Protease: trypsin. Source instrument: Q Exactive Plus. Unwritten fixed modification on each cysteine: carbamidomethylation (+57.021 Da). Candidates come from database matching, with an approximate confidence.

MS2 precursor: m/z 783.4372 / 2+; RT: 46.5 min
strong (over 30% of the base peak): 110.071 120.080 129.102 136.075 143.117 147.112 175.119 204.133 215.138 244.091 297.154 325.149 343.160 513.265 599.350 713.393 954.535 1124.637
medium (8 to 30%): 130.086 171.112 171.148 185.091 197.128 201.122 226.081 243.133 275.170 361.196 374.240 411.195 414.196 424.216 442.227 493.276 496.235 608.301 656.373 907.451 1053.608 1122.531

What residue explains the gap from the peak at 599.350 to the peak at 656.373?
Peak-to-peak difference 57.023; matches glycine (G), residue mass 57.021.

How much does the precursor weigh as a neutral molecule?
The expression (m/z − 1.00728) × 2 evaluates to 1564.860 Da.

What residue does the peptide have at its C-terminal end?
K, that is, lysine.

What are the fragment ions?
* 129.102 = y1-H2O
* 244.091 = b2
* 954.535 = y12
* 343.160 = b3
* 204.133 = y2
* 713.393 = y9
* 297.154 = internal-PGAA
* 325.149 = b3-H2O
* 599.350 = y7
* 513.265 = b5
* 143.117 = internal-VA-CO
* 147.112 = y1
* 1124.637 = y14
* 424.216 = b4-H2O
* 226.081 = b2-H2O
* 496.235 = b5-NH3
* 1053.608 = y13
* 656.373 = y8
* 171.112 = internal-VA
* 130.086 = y1-NH3
* 442.227 = b4
* 374.240 = y4

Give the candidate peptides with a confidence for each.
ENVVAVGLAGGPGAAVGK (99%)